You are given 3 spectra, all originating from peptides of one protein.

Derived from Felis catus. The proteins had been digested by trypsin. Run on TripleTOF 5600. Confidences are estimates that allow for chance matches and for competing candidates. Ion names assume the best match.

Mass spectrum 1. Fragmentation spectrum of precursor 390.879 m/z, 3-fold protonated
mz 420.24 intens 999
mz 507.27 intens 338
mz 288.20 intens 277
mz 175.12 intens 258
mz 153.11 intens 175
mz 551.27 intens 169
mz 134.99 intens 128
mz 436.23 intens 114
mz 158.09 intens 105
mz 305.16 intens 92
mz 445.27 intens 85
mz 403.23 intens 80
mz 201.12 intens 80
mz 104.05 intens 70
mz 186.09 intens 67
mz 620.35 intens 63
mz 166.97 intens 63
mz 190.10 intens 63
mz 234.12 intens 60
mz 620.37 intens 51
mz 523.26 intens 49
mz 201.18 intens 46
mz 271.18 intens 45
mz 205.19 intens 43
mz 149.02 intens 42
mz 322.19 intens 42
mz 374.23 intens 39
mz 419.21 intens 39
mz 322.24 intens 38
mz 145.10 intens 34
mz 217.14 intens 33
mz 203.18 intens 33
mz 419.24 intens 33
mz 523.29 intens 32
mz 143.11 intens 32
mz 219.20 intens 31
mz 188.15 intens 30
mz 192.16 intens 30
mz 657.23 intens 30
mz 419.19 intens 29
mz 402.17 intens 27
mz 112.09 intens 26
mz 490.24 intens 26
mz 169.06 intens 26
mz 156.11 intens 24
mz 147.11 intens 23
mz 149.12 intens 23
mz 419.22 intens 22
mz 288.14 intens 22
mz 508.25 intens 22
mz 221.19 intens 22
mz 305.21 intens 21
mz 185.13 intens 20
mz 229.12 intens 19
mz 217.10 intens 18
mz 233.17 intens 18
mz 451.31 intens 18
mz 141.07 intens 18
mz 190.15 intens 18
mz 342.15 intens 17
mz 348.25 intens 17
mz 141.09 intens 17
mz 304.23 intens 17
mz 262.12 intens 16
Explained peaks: imm. M = 104.05; imm. R-NH3 = 112.09; y1-NH3 = 158.09; y1 = 175.12; LA internal = 185.13; AN internal = 186.09; NF-CO internal = 234.12; NF internal = 262.12; y2-NH3 = 305.16; y2 = 322.19; y3-NH3 = 419.21; b1 = 420.24; y3 = 436.23; y4-NH3 = 490.24; y4 = 507.27; a2 = 523.29; b2 = 551.27; y5 = 620.35
ID: (itraq8)-DMLANFR (prob. 99%)

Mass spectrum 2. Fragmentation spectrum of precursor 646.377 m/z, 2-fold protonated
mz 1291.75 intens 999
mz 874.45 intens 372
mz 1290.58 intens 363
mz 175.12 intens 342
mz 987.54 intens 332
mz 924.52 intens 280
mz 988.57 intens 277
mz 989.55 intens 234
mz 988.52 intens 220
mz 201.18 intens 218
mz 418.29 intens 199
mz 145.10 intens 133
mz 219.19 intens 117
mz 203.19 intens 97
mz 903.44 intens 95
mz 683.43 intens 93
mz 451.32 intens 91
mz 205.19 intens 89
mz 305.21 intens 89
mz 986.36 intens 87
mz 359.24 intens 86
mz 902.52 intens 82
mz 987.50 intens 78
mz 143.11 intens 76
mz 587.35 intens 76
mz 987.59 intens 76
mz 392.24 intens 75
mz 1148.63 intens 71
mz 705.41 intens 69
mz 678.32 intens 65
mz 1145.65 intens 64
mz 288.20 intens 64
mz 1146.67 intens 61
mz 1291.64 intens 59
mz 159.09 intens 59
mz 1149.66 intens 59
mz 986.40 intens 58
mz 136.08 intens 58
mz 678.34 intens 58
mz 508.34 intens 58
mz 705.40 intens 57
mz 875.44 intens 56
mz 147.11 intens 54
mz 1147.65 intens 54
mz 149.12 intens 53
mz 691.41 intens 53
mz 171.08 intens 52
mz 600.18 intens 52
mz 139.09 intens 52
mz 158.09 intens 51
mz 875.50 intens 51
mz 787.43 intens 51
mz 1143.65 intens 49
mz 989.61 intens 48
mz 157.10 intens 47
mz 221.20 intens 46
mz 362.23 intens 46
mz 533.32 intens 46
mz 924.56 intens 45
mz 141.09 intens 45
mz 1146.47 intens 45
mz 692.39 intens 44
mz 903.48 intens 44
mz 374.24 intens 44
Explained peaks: y1-NH3 = 158.09; y1 = 175.12; y2 = 288.20; intact tag = 305.21; y3 = 359.24; b1 = 418.29; y5 = 587.35; b4 = 705.41; y7 = 787.43; y8 = 874.45; p = 1291.75
ID: (itraq8)-LSAEVEALR (prob. 99%)

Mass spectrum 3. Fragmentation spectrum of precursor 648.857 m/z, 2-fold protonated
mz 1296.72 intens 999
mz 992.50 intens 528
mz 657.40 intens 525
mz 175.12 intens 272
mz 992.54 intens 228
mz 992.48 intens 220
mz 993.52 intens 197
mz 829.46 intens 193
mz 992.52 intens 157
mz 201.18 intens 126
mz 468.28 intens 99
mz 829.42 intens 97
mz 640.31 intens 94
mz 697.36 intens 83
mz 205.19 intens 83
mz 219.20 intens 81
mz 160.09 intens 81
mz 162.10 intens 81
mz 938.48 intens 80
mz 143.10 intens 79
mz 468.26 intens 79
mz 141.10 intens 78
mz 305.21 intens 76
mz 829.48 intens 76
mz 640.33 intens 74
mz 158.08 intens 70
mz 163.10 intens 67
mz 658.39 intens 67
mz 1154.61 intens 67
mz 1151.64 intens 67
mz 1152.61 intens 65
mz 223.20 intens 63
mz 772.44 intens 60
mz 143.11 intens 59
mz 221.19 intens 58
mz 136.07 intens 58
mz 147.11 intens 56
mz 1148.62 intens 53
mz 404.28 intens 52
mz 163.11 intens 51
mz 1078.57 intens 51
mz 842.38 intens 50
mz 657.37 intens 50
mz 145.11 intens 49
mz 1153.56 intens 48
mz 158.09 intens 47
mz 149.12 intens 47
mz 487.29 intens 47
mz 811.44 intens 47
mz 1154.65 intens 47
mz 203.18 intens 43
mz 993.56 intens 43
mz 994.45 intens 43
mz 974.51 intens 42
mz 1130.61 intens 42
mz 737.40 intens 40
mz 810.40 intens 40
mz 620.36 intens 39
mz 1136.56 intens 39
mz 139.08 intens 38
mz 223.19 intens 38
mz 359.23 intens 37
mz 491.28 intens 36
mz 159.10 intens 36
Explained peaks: imm. Y = 136.07; y1-NH3 = 158.09; y1 = 175.12; intact tag = 305.21; b1 = 468.28; y4 = 487.29; b3 = 640.33; y6 = 657.40; b4 = 697.36; y7 = 772.44; y8-H2O = 811.44; y8 = 829.46; b6 = 938.48
ID: (itraq8)-YGDGIQLAR (prob. 99%)

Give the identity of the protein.
SH3 domain-containing protein (DSP, A0ABI7XPD1).